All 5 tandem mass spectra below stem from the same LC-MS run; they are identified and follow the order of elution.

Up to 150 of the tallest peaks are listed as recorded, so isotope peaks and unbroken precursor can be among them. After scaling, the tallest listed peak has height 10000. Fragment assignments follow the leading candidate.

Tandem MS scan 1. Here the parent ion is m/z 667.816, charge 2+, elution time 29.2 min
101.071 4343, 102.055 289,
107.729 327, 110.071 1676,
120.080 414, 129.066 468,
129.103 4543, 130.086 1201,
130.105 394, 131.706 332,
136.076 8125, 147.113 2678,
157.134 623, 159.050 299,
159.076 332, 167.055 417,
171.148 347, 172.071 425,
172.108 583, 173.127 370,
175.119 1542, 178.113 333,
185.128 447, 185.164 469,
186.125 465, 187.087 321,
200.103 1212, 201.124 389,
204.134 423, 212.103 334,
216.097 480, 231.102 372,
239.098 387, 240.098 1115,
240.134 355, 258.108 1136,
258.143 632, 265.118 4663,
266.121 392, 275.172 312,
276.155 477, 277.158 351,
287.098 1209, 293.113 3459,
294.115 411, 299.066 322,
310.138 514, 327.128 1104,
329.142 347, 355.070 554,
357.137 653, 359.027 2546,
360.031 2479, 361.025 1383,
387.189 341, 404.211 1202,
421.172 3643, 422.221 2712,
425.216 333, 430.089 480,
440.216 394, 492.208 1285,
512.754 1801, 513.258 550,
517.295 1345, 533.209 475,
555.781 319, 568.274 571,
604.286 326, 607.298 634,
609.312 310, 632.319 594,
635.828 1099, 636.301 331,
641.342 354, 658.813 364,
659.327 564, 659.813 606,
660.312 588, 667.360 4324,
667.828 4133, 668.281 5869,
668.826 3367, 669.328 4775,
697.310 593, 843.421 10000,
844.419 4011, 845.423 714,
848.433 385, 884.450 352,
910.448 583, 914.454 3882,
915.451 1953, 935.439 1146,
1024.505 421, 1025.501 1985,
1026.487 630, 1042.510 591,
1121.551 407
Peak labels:
147.113,y1 +K
276.155,y2 +E
404.211,y3 +Q
517.295,y4 +I
632.319,y5 +D
843.421,y7 +PN
422.221,y7 2+
914.454,y8 +A
1042.510,y9 +Q
293.113,b2 +YE
421.172,b3 +Q
492.208,b4 +A
129.103,y1-H2O
130.086,y1-NH3
258.143,y2-H2O
387.189,y3-NH3
1024.505,y9-H2O
1025.501,y9-NH3
512.754,y9-H2O 2+
265.118,a2
658.813,precursor-H2O 2+
172.108,internal-QA-CO
200.103,internal-QA
212.103,internal-PN
240.098,internal-EQ-H2O
258.108,internal-EQ
327.128,internal-PND
329.142,internal-EQA
440.216,internal-PNDI
568.274,internal-PNDIQ
697.310,internal-PNDIQE
101.071,imm Q
102.055,imm E
136.076,imm Y
130.105,y1-H2O M+1
266.121,a2 M+1
294.115,b2 M+1
513.258,y9-H2O 2+ M+1
844.419,y7 M+1
845.423,y7 M+2
915.451,y8 M+1
Top hit: YEQAPNDIQEK
How sure: 0.99
Other contenders: nothing close
Modifications: none
Explained intensity: 58%
Order taken from the database: Y1-E2, P5-N6

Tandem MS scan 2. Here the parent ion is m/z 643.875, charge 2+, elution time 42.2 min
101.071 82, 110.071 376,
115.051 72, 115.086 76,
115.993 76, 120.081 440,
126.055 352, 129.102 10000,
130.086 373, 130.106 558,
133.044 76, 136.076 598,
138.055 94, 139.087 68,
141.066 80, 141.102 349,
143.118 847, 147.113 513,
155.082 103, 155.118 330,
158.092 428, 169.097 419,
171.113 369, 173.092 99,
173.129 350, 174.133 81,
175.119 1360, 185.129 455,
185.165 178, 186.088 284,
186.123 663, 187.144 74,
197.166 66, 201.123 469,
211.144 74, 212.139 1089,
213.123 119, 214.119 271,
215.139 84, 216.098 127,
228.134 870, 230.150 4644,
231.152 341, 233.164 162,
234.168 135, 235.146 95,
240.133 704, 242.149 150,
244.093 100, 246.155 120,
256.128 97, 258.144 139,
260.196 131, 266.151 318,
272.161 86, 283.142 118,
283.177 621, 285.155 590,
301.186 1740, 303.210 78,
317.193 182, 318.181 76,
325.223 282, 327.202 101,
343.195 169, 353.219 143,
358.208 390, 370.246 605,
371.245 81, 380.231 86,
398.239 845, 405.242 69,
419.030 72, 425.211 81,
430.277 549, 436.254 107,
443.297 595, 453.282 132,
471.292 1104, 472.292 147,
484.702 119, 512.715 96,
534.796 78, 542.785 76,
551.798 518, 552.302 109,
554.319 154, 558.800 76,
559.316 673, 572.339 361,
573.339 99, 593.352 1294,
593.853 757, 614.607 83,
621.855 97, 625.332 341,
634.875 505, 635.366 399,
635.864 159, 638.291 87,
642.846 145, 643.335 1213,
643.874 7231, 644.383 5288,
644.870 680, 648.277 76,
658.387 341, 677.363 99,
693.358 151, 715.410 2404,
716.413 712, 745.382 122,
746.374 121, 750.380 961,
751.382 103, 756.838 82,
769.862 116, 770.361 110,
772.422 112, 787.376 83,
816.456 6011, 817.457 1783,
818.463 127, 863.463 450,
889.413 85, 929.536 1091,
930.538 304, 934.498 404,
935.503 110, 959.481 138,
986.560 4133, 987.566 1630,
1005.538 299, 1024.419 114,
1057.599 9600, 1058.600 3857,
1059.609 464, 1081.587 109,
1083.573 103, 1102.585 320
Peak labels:
175.119,y1 +R
246.155,y2 +A
317.193,y3 +A
430.277,y4 +I
559.316,y5 +E
658.387,y6 +V
715.410,y7 +G
816.456,y8 +T
929.536,y9 +I
986.560,y10 +G
1057.599,y11 +A
593.352,y12 2+ +K
230.150,b2 +TK
301.186,b3 +A
358.208,b4 +G
471.292,b5 +I
572.339,b6 +T
158.092,y1-NH3
212.139,b2-H2O
213.123,b2-NH3
283.177,b3-H2O
453.282,b5-H2O
443.297,a5
634.875,precursor-H2O 2+
635.366,precursor-NH3 2+
643.874,precursor 2+
143.118,internal-GI-CO
171.113,internal-GI
185.129,internal-IA
187.144,internal-IT-CO
215.139,internal-IT
240.133,internal-TGV-H2O
242.149,internal-AGI
258.144,internal-TGV
272.161,internal-GIT
343.195,internal-AGIT
370.246,internal-KAGI
231.152,b2 M+1
371.245,internal-KAGI M+1
472.292,b5 M+1
573.339,b6 M+1
593.853,y12 2+ M+1
635.864,precursor-NH3 2+ M+1
716.413,y7 M+1
817.457,y8 M+1
818.463,y8 M+2
930.538,y9 M+1
987.566,y10 M+1
1058.600,y11 M+1
1059.609,y11 M+2
Top hit: TKAGITGVEIAAR
How sure: 0.99
Other contenders: nothing close
Modifications: none
Explained intensity: 63%
Order taken from the database: none

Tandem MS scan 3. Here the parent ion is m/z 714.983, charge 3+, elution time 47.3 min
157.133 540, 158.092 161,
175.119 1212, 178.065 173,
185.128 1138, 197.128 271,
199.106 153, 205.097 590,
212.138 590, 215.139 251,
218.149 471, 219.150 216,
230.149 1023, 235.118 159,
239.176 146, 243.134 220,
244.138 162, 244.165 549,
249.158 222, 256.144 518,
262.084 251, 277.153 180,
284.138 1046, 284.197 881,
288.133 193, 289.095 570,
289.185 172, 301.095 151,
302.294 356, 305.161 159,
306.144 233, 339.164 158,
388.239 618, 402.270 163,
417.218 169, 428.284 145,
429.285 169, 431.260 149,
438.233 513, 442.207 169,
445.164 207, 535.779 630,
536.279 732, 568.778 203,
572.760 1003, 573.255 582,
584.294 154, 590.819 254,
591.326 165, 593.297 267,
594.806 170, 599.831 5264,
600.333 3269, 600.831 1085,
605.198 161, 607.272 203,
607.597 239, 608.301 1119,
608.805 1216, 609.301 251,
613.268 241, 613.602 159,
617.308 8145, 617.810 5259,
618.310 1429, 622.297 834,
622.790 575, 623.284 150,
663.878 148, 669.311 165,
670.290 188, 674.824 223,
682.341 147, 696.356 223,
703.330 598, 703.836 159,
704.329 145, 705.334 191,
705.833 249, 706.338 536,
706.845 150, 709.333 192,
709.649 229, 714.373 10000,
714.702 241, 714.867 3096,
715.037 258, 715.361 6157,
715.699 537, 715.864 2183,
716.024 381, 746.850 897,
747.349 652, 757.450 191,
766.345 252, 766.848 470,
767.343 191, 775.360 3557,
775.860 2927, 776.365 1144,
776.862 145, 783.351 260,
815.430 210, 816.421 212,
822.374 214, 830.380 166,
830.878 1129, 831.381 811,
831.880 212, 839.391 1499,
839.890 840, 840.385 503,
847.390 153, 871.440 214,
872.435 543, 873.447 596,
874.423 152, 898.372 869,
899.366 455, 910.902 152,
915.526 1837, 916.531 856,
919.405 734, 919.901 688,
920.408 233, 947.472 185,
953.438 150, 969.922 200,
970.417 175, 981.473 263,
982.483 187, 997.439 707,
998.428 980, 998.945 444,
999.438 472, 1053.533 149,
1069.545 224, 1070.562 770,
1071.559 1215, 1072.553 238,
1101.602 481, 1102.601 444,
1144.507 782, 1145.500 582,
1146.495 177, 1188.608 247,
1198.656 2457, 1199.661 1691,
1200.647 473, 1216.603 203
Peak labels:
175.119,y1 +R
388.239,y3 +GR
568.778,y9 2+
617.308,y10 2+ +P
674.824,y11 2+ +D
703.330,y12 2+ +G
746.850,y13 2+ +S
775.360,y14 2+ +G
839.391,y15 2+ +Q
919.405,y16 2+ +C(+57.02)
613.268,y16 3+
969.922,y17 2+ +T
998.428,y18 2+ +G
205.097,b2 +FG
306.144,b3 +T
158.092,y1-NH3
243.134,y4-H2O 2+
981.473,y8-H2O
1216.603,y10-NH3
608.301,y10-H2O 2+
608.805,y10-NH3 2+
766.345,y14-H2O 2+
766.848,y14-NH3 2+
830.380,y15-H2O 2+
830.878,y15-NH3 2+
910.902,y16-NH3 2+
288.133,b3-H2O
235.118,internal-PH
262.084,internal-TC(+57.02)
289.095,internal-C(+57.02)Q
609.301,y10-NH3 2+ M+1
613.602,y16 3+ M+1
617.810,y10 2+ M+1
618.310,y10 2+ M+2
703.836,y12 2+ M+1
747.349,y13 2+ M+1
767.343,y14-NH3 2+ M+1
775.860,y14 2+ M+1
776.365,y14 2+ M+2
776.862,y14 2+ M+3
831.381,y15-NH3 2+ M+1
831.880,y15-NH3 2+ M+2
839.890,y15 2+ M+1
840.385,y15 2+ M+2
919.901,y16 2+ M+1
920.408,y16 2+ M+2
970.417,y17 2+ M+1
982.483,y8-H2O M+1
Top hit: FGTC(+57.02)QGSGDPHYVSFDGRR
How sure: 0.99
Other contenders: nothing close
Modifications: carbamidomethylation on C4
Explained intensity: 37%
Order taken from the database: H11-D16, G17-R18
Probable co-eluting peptide: ALVFVDNHDNQR (2+), giving b2 185.128, b3 284.197, y3 417.218, y6 783.351, y7 898.372, y8 997.439, y9 1144.507

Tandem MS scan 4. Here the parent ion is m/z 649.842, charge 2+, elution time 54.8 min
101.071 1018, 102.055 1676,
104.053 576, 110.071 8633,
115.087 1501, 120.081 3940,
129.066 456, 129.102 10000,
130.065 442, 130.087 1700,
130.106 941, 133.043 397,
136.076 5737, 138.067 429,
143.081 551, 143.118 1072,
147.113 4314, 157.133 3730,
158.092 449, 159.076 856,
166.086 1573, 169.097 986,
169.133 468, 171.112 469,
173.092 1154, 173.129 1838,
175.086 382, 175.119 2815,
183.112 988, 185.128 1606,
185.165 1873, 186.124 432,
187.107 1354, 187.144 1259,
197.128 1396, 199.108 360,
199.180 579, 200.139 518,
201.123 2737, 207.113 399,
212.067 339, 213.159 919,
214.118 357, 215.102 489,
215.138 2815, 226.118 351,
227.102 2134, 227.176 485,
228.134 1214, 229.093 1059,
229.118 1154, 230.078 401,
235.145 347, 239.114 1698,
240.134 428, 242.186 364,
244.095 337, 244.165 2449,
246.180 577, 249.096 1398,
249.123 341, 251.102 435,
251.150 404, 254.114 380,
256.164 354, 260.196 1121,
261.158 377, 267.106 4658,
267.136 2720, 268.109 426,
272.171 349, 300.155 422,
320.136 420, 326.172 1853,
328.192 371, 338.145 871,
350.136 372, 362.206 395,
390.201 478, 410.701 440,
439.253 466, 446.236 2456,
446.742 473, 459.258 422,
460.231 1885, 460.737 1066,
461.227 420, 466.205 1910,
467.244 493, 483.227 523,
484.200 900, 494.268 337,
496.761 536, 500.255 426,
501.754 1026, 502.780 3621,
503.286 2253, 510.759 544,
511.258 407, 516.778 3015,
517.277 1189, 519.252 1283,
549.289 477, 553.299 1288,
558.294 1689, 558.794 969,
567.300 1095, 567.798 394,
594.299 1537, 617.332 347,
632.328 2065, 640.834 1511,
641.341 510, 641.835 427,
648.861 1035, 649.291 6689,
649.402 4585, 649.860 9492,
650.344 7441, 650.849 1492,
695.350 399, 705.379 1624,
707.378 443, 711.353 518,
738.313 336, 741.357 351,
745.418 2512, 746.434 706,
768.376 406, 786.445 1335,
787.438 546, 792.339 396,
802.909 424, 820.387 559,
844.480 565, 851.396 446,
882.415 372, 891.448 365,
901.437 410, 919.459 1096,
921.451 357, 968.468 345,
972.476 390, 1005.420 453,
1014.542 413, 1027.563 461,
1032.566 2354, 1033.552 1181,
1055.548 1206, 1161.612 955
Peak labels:
166.086,y1 +F
267.136,y2 +T
705.379,y6
1032.566,y9 +AQK
1161.612,y10 +E
267.106,b2 +HE
338.145,b3 +A
466.205,b4 +Q
594.299,b5 +K
820.387,b7 +PE
410.701,b7 2+
919.459,b8 +V
460.231,b8 2+
516.778,b9 2+ +L
567.300,b10 2+ +T
249.123,y2-H2O
362.206,y3-H2O
249.096,b2-H2O
320.136,b3-H2O
901.437,b8-H2O
1014.542,b9-H2O
558.294,b10-H2O 2+
239.114,a2
640.834,precursor-H2O 2+
326.172,internal-PEV
439.253,internal-PEVL
101.071,imm Q
102.055,imm E
110.071,imm H
120.081,imm F
268.109,b2 M+1
517.277,b9 2+ M+1
558.794,b10-H2O 2+ M+1
567.798,b10 2+ M+1
641.341,precursor-H2O 2+ M+1
Top hit: HEAQKPEVLTF
How sure: 0.99
Other contenders: nothing close
Modifications: none
Explained intensity: 28%
Order taken from the database: P6-E7

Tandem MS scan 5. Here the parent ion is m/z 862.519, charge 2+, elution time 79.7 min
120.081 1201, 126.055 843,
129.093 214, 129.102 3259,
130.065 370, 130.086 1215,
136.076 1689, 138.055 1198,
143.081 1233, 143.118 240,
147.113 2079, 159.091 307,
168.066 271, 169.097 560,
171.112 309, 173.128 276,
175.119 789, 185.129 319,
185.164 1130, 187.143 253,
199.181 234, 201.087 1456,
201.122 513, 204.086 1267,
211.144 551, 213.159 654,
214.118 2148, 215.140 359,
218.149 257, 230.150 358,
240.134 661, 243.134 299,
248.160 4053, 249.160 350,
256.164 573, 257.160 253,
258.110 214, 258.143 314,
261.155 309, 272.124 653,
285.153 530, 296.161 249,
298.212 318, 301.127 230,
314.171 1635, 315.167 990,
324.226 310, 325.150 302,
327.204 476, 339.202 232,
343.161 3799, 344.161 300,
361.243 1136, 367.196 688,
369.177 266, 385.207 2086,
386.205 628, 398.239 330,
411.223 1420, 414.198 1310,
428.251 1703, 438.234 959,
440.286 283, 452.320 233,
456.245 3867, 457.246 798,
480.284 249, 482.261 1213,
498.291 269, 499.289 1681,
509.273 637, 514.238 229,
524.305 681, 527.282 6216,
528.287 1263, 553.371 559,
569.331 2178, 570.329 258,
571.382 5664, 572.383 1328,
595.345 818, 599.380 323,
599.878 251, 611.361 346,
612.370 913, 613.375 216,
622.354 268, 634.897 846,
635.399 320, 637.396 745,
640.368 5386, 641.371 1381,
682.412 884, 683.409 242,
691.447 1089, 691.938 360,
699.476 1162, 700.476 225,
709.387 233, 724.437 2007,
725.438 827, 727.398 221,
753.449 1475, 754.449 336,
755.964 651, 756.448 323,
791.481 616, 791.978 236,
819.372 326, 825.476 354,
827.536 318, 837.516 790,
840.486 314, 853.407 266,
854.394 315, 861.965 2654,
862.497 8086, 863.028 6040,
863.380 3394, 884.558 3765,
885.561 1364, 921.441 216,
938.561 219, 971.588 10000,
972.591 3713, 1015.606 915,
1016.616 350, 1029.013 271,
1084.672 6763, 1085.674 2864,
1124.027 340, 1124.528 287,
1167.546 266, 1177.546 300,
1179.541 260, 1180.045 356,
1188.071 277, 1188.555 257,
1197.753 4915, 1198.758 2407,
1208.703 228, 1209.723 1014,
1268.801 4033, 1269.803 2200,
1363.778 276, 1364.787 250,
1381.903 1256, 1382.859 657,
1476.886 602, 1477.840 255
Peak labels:
147.113,y1 +K
248.160,y2 +T
361.243,y3 +I
571.382,y5 +PL
699.476,y6 +K
827.536,y7 +Q
884.558,y8 +G
971.588,y9 +S
1084.672,y10 +I
1197.753,y11 +L
599.380,y11 2+
1268.801,y12 +A
634.897,y12 2+
691.447,y13 2+ +L
755.964,y14 2+ +E
791.481,y15 2+ +A
143.081,b2 +AA
214.118,b3 +A
343.161,b4 +E
456.245,b5 +L
527.282,b6 +A
640.368,b7 +L
753.449,b8 +I
840.486,b9 +S
1363.778,b14
1476.886,b15 +I
129.102,y1-H2O
130.086,y1-NH3
230.150,y2-H2O
553.371,y5-H2O
325.150,b4-H2O
438.234,b5-H2O
509.273,b6-H2O
622.354,b7-H2O
315.167,a4
428.251,a5
499.289,a6
612.370,a7
173.128,internal-IS-CO
185.129,internal-LA
187.143,internal-IT-CO
201.087,internal-AE
201.122,internal-IS
211.144,internal-PL
215.140,internal-IT
240.134,internal-ISG-H2O
243.134,internal-EL
257.160,internal-QK
258.143,internal-ISG
272.124,internal-AAE
296.161,internal-AEL-H2O
298.212,internal-LAL
314.171,internal-AEL
324.226,internal-PLI
385.207,internal-AAEL
386.205,internal-ISGQ
452.320,internal-KPLI
344.161,b4 M+1
457.246,b5 M+1
528.287,b6 M+1
572.383,y5 M+1
599.878,y11 2+ M+1
613.375,a7 M+1
635.399,y12 2+ M+1
641.371,b7 M+1
700.476,y6 M+1
754.449,b8 M+1
791.978,y15 2+ M+1
885.561,y8 M+1
972.591,y9 M+1
1085.674,y10 M+1
1198.758,y11 M+1
1269.803,y12 M+1
1364.787,b14 M+1
Top hit: AAAELALISGQKPLITK
How sure: 0.99
Other contenders: nothing close
Modifications: none
Explained intensity: 66%
Order taken from the database: P13-L14

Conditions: Protease used: trypsin.